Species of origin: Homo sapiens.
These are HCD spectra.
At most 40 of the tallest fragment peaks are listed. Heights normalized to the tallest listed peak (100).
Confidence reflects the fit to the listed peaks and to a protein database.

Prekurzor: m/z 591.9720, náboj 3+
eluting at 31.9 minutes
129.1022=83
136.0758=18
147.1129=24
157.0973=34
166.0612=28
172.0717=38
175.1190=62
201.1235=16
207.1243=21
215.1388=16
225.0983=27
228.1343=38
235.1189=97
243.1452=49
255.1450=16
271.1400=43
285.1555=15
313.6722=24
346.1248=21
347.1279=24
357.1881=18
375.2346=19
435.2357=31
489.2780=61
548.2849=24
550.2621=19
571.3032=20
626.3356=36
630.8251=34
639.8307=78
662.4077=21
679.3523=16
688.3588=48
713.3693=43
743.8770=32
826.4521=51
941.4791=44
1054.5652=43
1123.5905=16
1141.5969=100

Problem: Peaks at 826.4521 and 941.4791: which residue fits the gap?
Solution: Measured gap 115.0270 versus residue mass 115.0269: a match to aspartate (D).

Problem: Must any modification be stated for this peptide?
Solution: Affirmative: carbamylation on the N-terminus.

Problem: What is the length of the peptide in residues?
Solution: Residue count: 16.

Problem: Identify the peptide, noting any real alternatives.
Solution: [Carbamyl]-AGVQPHSLDLSHNSLR
Probability correct: 0.99
Could also be: none

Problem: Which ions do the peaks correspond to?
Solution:
129.1022 → int. GV-28
157.0973 → int. GV
172.0717 → b2
175.1190 → y1
201.1235 → int. SL
207.1243 → int. PH-28
225.0983 → int. HS
228.1343 → int. VQ
235.1189 → int. PH
243.1452 → a3
271.1400 → b3
285.1555 → int. GVQ
313.6722 → y5^2
357.1881 → y6^2
375.2346 → y3
435.2357 → int. PHSL
489.2780 → y4
550.2621 → int. PHSLD
571.3032 → y10^2
626.3356 → y5
630.8251 → y11-18^2
639.8307 → y11^2
679.3523 → y12-18^2
688.3588 → y12^2
713.3693 → y6
743.8770 → y13-17^2
826.4521 → y7
941.4791 → y8
1054.5652 → y9
1123.5905 → y10-18
1141.5969 → y10

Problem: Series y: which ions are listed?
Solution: y1, y3, y4, y5, y6, y7, y8, y9, y10, y11 and y12.

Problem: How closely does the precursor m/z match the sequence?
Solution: The m/z calculates to 591.9712, so the error is +1.3 ppm.

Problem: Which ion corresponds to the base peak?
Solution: It is y10 at m/z 1141.5969: the last 10 residues (SLDLSHNSLR), charge 1+.